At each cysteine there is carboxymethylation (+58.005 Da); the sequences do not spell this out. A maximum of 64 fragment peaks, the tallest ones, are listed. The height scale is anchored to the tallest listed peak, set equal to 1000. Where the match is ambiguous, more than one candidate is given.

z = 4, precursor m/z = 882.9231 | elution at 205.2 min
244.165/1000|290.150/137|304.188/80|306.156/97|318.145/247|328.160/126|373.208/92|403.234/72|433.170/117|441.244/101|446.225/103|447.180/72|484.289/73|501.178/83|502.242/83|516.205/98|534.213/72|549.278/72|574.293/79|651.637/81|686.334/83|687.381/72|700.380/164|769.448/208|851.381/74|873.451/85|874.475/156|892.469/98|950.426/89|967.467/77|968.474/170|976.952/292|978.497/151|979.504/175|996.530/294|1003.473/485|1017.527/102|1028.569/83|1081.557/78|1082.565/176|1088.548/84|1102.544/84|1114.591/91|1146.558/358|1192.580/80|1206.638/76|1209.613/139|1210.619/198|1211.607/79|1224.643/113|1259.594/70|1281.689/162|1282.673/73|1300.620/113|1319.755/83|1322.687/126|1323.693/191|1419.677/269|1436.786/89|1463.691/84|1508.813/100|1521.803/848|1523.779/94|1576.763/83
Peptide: M[Oxidation]LSRPVPGYEPGYIPGYDTPGYVPGYHGPGYR
Estimated probability: 0.90
Molecular formula: C164H230N40O46S
Precursor error: +0.7 ppm
From protein: Contactin-associated protein 1 (CNTNAP1, U3F7V4)
Protein positions: 1026-1057
Organism: Callithrix jacchus
Observed mass: 3527.663 Da
Order not shown by the fragments: M1-V6, P7-Y9, P11-G12, P15-T19, P20-Y22, P24-Y26, G28-R32
Ion assignments: 318.145: internal-PGY, 433.170: internal-PGYD, 502.242: y9++, 549.278: y5, 651.637: y18+++, 686.334: y6, 700.380: b6, 976.952: y18++, 1003.473: y9, 1017.527: b9, 1082.565: b10-CH4SO, 1102.544: y10, 1146.558: b10, 1300.620: b12, 1419.677: y13, 1463.691: b13, 1576.763: b14

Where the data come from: Species listed for the study: Callithrix jacchus and Mus musculus. Conditions of this sample: health: normal; time: adult; extract: postsynaptic density fraction. The digesting enzyme was trypsin. The peptide ions were fragmented by HCD; the mass spectrometer was Q Exactive HF-X.